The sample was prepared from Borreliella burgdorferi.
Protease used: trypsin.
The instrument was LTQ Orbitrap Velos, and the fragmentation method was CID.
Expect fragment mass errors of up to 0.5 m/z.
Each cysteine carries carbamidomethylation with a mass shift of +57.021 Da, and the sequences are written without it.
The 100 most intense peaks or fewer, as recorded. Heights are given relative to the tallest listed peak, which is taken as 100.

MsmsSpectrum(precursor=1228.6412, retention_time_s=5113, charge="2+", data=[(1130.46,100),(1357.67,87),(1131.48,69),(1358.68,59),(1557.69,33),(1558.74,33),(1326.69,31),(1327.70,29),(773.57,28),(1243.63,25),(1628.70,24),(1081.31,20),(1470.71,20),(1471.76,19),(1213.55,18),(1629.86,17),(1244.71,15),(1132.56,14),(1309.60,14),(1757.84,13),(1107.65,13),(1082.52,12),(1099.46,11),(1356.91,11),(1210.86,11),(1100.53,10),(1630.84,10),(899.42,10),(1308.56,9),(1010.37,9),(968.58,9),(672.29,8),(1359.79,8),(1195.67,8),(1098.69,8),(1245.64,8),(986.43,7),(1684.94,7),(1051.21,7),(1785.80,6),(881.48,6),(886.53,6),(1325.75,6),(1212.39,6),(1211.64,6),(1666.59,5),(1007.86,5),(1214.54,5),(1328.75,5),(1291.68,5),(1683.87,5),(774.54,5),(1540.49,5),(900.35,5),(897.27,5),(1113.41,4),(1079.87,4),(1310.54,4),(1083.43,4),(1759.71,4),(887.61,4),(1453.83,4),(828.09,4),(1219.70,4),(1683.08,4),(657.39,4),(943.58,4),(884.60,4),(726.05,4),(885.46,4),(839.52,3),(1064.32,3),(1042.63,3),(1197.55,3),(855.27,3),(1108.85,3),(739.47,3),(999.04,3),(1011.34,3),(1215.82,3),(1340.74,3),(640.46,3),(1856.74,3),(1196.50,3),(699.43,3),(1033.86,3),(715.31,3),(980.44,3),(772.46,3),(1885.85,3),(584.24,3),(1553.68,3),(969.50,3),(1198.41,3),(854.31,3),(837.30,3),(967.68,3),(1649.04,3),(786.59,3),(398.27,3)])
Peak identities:
  672.29 y7
  886.53 y9 +IT
  1130.46 y11 +PF
  1243.63 y12 +L
  1357.67 y13 +N
  1470.71 y14 +I
  1557.69 y15 +S
  1628.70 y16 +A
  1757.84 y17 +E
  1885.85 y18 +Q
  943.58 y18²⁺
  1107.65 y22²⁺
  699.43 b7
  899.42 b9 +EA
  986.43 b10 +S
  1099.46 b11 +I
  1213.55 b12 +N
  1326.69 b13 +L
  1683.87 b16 +PFI
  584.24 y6-NH3
  1113.41 y11-NH3
  881.48 b9-H2O
  1195.67 b12-H2O
  1308.56 b13-H2O
  1309.60 b13-NH3
  1553.68 b15-NH3
  1219.70 precursor-H2O²⁺
  887.61 y9 iso1
  900.35 b9 iso1
  1131.48 y11 iso1
  1214.54 b12 iso1
  1244.71 y12 iso1
  1310.54 b13-NH3 iso1
  1327.70 b13 iso1
  1358.68 y13 iso1
  1471.76 y14 iso1
  1558.74 y15 iso1
  1629.86 y16 iso1
Sequence: IELSGAQEASINLPFITADANGPK
Probability correct: 0.99
Mass error: +3.4 ppm
Backbone bonds with an ion: 12 of 23
Protein match: Chaperone protein DnaK (dnaK, P0C922)
Position in protein: 266-289
Organism: Borreliella burgdorferi
Residues whose order the peaks leave open: I1-E2, L3-A6, P14-F15, A18-K24